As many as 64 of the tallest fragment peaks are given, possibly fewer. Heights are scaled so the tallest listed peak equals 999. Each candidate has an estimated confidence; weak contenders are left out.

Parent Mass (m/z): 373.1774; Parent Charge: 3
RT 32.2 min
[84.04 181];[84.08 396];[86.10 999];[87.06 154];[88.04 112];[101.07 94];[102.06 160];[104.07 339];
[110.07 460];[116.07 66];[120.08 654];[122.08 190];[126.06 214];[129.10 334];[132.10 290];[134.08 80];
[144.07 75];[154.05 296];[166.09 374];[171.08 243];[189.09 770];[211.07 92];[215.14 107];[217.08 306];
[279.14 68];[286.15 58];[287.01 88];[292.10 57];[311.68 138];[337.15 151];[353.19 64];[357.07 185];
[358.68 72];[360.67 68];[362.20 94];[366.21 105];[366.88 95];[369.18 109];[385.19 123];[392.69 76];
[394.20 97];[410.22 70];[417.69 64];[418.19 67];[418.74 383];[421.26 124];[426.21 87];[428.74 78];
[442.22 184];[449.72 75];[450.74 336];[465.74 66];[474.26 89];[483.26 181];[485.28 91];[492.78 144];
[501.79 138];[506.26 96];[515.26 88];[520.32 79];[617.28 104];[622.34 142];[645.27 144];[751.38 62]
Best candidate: KEHDVQNTF, leaning, 75%; else something else, doubtful, 25%
Observed mass: 1116.510 Da
Ion assignments: 166.09 (y_1), 369.18 (b_6++), 426.21 (b_7++), 360.67 (b_6-NH3++), 417.69 (b_7-NH3++), 84.04 (imm E-H2O), 84.08 (imm K-NH3), 87.06 (imm N), 88.04 (imm D), 101.07 (imm Q), 102.06 (imm E), 110.07 (imm H), 120.08 (imm F), 418.19 (b_7-NH3++ M+1)

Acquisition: Source organism: Homo sapiens. Conditions of this sample: strain: HMy2.C1R transfected with HLA-B*40:02; material: B lymphoblastoid cells; extract: HLA class I-bound peptides (W6/32 immunoaffinity, acid elution). These are peptides measured without any protease digest. Mass spectrometer Q Exactive, fragmentation HCD.